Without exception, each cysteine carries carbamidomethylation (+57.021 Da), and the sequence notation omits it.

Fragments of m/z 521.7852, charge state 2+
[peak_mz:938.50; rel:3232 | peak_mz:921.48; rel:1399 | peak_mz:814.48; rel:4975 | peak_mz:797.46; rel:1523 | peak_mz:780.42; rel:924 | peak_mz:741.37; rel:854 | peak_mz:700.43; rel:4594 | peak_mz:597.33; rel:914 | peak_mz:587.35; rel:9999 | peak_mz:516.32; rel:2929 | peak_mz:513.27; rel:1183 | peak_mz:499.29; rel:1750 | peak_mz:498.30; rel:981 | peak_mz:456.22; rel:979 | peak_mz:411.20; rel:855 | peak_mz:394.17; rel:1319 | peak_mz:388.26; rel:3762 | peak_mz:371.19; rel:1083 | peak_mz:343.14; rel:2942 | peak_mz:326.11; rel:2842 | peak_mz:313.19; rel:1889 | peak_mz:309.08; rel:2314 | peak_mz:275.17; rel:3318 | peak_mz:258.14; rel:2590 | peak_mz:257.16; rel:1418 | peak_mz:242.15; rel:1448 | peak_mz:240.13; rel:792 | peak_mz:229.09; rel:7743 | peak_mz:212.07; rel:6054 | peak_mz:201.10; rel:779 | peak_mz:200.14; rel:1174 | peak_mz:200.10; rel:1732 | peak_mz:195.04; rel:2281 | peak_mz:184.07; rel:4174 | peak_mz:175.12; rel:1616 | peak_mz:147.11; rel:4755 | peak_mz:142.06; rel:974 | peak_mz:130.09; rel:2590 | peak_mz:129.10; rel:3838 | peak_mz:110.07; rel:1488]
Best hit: NNNLVANVGK
Conf.: likely, 70%
Fragment annotation: y1+ = 147.11; y6+ = 587.35; y7+ = 700.43; y8+ = 814.48; b2+ = 229.09; b3+ = 343.14; b4+ = 456.22; y1-H2O+ = 129.10; y1-NH3+ = 130.09; y8-NH3+ = 797.46; b2-NH3+ = 212.07; b3-NH3+ = 326.11; a2+ = 201.10; precursor-NH3++ = 513.27

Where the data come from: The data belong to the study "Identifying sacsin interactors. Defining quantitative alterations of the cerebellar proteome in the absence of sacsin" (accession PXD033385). Species listed for the study: Homo sapiens and Mus musculus. The protein sample was treated with trypsin for digestion. Frag. method: HCD.